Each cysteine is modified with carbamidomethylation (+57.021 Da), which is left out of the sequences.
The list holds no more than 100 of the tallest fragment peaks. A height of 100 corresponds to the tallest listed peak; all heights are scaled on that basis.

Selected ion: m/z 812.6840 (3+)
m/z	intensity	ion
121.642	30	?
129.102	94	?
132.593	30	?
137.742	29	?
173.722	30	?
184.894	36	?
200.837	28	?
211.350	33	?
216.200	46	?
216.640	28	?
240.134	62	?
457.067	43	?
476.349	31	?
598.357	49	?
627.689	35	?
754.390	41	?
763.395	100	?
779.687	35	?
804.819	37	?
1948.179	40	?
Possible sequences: no reliable match
Measured neutral mass: 2435.030 Da

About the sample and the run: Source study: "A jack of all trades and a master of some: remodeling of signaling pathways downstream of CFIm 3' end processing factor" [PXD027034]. The sample derives from Homo sapiens. Conditions of this sample: material: cultured cells (cell line). The instrument was Q Exactive HF.